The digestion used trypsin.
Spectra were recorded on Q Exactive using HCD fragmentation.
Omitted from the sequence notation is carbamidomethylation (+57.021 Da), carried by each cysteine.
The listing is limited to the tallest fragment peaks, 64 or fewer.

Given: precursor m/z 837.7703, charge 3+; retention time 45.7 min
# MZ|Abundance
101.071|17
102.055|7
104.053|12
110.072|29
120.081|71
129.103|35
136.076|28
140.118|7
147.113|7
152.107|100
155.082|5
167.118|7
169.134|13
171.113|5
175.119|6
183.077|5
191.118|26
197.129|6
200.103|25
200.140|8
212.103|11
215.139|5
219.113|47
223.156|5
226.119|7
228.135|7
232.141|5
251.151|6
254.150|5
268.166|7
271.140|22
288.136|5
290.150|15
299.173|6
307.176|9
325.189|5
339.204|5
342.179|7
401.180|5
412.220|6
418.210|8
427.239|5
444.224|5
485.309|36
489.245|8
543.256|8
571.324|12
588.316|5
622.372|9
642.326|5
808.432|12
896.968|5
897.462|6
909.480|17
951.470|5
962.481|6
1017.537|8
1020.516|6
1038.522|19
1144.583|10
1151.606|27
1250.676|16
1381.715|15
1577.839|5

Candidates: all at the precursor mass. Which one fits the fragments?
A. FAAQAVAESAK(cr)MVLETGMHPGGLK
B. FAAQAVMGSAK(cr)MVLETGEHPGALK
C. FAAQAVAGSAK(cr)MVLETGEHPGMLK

B (FAAQAVMGSAK(cr)MVLETGEHPGALK). The number of matched b and y ions is 8 for A, 17 for B and 7 for C.

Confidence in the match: fairly confident
Fragment ions: imm(Q) at 101.071; imm(E) at 102.055; imm(M) at 104.053; imm(H) at 110.072; imm(F) at 120.081; y(1)-H2O+ at 129.103; y(1)+ at 147.113; internal-PG at 155.082; internal-AV at 171.113; a(2)+ at 191.118; internal-AQ at 200.103; b(2)+ at 219.113; internal-PGA at 226.119; internal-AK(cr) at 268.166; internal-AAQ at 271.140; internal-VMG at 288.136; b(3)+ at 290.150; internal-QAV at 299.173; internal-PGAL at 339.204; internal-AAQA at 342.179; b(4)-NH3+ at 401.180; internal-GSAK(cr) at 412.220; b(4)+ at 418.210; internal-K(cr)MV at 427.239; y(5)+ at 485.309; b(5)+ at 489.245; b(6)+ at 588.316; y(6)+ at 622.372; y(8)+ at 808.432; y(17)++ at 896.968; y(17)++ 13C at 897.462; y(9)+ at 909.480; y(18)++ at 962.481; y(10)-H2O+ at 1020.516; y(10)+ at 1038.522; y(11)+ at 1151.606; y(12)+ at 1250.676; y(13)+ at 1381.715; y(14)+ at 1577.839